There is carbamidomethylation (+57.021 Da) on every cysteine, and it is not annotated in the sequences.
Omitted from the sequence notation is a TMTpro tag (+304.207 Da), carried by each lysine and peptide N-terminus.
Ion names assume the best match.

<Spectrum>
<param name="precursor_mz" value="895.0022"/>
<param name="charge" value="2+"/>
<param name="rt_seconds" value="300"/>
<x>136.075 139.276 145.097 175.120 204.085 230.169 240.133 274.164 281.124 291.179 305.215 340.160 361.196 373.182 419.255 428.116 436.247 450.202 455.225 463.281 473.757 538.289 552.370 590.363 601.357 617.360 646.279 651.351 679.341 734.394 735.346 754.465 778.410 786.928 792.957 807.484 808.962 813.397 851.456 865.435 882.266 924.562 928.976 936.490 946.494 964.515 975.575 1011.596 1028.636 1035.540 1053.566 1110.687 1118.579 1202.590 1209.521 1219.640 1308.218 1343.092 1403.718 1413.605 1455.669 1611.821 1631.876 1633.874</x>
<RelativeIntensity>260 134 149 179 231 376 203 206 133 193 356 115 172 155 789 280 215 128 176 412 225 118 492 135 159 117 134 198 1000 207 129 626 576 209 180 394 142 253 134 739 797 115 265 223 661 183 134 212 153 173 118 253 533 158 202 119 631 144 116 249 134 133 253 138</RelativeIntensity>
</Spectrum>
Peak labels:
679.341: b3
419.255: b1
865.435: b5
946.494: b6-H2O
754.465: y4
778.410: b4
1118.579: b8-H2O
552.370: y2
807.484: y5-H2O
305.215: tag ion
1110.687: y8
1011.596: y7
651.351: a3
964.515: b6
1035.540: b7
1219.640: b9-H2O
924.562: y6
Top candidate: NMEVSVATTTK - confident, 99%
Monoisotopic mass: 1787.9948 Da
Error: -2.8 ppm
Share of listed intensity explained: 43%
Bond coverage: 7 of 10
Protein match: Apolipoprotein B-100 (APOB, P04114)
Observed mass: 1787.990 Da
Order taken from the database: M2-E3, T10-K11

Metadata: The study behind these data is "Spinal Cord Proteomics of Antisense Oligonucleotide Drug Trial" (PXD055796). Sample from Homo sapiens. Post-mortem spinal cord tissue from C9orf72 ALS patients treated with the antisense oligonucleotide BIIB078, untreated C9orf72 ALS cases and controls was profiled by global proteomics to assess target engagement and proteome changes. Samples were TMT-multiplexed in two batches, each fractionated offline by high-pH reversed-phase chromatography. Experimental condition: run type: fraction series; material: spinal cord tissue; extract: high-pH reversed-phase peptide fraction; fraction: 87. Cleaved with trypsin. The spectra come from Orbitrap Astral, and fragmentation was by HCD.